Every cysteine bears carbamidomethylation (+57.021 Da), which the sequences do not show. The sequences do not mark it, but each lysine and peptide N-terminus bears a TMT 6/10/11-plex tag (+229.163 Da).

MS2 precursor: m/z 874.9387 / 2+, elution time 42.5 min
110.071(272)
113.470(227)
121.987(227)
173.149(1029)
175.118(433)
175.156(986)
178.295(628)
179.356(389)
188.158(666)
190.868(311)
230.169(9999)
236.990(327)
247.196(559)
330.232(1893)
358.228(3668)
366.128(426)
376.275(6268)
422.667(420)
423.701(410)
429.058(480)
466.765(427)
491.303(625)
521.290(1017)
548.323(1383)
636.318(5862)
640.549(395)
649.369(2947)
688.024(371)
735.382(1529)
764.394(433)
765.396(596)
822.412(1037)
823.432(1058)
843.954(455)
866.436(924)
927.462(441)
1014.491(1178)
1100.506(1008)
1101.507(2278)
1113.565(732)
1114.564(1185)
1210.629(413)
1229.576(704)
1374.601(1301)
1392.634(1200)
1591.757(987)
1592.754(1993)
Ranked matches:
- QYDVSYDTGDK (confidence 99%)
Share of listed intensity explained: 67%; Cleavages seen: 10 of 10; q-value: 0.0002; Order not shown by the fragments: none
Fragment annotation:
230.169	cleaved tag
330.232	a1
358.228	b1
366.128	SYD internal
376.275	y1
491.303	y2
521.290	b2
548.323	y3
636.318	b3
649.369	y4
735.382	b4
764.394	y5
822.412	b5
866.436	precursor-NH3++
927.462	y6
1014.491	y7
1100.506	b7
1113.565	y8

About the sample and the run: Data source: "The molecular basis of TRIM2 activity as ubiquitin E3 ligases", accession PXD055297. The study's record names Homo sapiens and Mus musculus. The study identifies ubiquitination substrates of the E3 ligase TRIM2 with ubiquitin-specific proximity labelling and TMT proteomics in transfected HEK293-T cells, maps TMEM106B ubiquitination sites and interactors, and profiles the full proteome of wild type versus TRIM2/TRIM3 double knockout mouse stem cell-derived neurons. Sample details: method: TMT isobaric labelling, high pH reversed-phase fractionation, nanoLC-MS/MS DDA; fraction: fraction 7. Enzymatic digestion was performed using trypsin. MS2 fragmentation method: HCD.